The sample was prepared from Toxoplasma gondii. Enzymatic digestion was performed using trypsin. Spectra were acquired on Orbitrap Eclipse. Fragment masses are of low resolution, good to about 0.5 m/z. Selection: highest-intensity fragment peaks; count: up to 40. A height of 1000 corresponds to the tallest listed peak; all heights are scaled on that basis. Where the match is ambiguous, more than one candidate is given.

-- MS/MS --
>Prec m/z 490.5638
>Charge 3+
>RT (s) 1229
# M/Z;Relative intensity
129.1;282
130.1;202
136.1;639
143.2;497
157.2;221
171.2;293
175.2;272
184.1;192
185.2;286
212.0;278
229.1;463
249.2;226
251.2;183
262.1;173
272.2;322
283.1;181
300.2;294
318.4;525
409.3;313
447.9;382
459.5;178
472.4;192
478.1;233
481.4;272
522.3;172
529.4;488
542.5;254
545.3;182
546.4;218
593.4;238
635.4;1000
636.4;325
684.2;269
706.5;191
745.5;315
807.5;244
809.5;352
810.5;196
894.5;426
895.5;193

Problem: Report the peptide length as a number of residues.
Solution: 13 residues in total.

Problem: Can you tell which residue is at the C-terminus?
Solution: R, arginine.

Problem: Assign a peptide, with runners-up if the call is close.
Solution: NNALYSGDPEHPR
Reliability: 99%

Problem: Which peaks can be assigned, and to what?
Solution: 136.1 imm Y | 157.2 y1-H2O | 175.2 y1 | 212.0 b2-NH3 | 229.1 b2 | 251.2 y6³⁺ | 272.2 y2 | 283.1 b3-NH3 | 300.2 b3 | 318.4 y5²⁺ | 409.3 y3 | 447.9 y8²⁺ | 522.3 b10-H2O²⁺ | 529.4 y9²⁺ | 635.4 y5 | 636.4 y5 M+1 | 807.5 y7 | 894.5 y8 | 895.5 y8 M+1